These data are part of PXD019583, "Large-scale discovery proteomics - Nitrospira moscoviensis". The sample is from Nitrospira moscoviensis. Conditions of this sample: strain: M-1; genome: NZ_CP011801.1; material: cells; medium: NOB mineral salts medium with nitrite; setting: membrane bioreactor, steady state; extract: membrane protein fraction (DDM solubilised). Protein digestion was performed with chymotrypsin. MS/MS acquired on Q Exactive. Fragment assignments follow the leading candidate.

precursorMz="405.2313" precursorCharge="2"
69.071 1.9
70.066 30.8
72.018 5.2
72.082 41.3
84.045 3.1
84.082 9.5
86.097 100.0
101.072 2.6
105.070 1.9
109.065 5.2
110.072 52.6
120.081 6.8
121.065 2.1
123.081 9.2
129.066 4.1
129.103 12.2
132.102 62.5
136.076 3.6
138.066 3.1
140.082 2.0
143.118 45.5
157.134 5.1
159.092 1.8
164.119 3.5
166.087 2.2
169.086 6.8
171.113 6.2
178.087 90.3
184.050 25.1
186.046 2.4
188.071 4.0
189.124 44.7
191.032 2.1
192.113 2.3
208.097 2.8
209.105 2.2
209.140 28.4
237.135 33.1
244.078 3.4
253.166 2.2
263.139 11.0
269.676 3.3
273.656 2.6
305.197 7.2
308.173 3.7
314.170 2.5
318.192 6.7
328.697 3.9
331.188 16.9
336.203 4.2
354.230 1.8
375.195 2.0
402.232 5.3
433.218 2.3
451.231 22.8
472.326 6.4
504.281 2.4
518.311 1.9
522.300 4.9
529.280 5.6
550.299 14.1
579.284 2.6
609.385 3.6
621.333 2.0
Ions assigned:
132.10,y1+ +L
189.12,y2+ +G
237.14,b2+ +HV
336.20,b3+ +V
451.23,b4+ +D
550.30,b5+ +V
621.33,b6+ +A
171.11,y2-H2O+
318.19,b3-H2O+
433.22,b4-H2O+
209.14,a2+
101.07,int AG-CO
129.07,int AG
314.17,int VVD
72.08,immonium V
86.10,immonium L/I
110.07,immonium H
Likeliest peptide: HVVDVAGL (near certain, 99%)
PTMs: none
Formula: C36H60N10O11
Mass error: +4.6 ppm
Explained intensity: 53%
Backbone bonds with an ion: 6 of 7
Protein match: Putative Universal stress protein UspA (NITMOv2_3819, A0A0K2GH77)
Residues the ladder does not order: H1-V2